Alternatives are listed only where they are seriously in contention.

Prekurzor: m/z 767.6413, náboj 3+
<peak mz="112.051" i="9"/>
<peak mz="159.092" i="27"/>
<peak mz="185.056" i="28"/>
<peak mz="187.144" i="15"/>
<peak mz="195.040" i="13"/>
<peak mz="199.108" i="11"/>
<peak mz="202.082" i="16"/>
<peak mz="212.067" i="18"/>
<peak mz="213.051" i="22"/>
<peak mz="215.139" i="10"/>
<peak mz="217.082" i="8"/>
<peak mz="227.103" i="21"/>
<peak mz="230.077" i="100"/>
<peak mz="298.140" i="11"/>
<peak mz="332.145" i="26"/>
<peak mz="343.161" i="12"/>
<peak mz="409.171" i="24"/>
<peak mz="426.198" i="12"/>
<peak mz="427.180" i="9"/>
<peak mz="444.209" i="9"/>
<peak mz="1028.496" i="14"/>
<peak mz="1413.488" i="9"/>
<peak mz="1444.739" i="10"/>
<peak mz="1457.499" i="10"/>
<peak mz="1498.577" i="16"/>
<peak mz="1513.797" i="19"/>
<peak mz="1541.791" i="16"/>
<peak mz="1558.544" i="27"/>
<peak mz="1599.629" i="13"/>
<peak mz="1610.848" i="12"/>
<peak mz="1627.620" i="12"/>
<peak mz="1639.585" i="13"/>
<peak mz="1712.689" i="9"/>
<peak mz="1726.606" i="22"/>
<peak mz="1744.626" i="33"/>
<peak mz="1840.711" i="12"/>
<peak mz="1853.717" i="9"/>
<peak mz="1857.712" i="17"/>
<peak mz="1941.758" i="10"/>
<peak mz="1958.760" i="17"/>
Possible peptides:
  DNLTLWTSEQEQDNQEPES with a calcium ion in place of two protons (+37.947 Da) (unlocalised), probability 0.90
Source protein: 14-3-3 domain-containing protein (A0A913XFX7); Protein positions: 226-244
Fragment matches:
159.092: immonium W
187.144: int LT-CO
199.108: int EP-CO
202.082: a2+
212.067: b2-H2O+
213.051: b2-NH3+
215.139: int LT
217.082: y2-H2O+
227.103: int EP
230.077: b2+
332.145: y3+
343.161: b3+
426.198: b4-H2O+
427.180: b4-NH3+
444.209: b4+
1457.499: y12+
1558.544: y13+
1726.606: y14-H2O+
1744.626: y14+
1857.712: y15+
1958.760: y16+

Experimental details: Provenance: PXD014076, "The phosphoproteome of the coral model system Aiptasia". Organism(s): Exaiptasia diaphana. Urea lysis, FASP trypsin/Lys-C digestion, high pH reversed-phase fractionation, TiO2 phosphopeptide enrichment, nanoLC on C18 with Q Exactive HF (DDA) or Orbitrap Fusion Lumos (DIA). Recorded for this sample: material: whole anemones; extract: TiO2 phosphopeptide enrichment after high pH fractionation. Digest: trypsin. Fragment m/z values are singly charged equivalents where a charge could be assigned, and as recorded otherwise.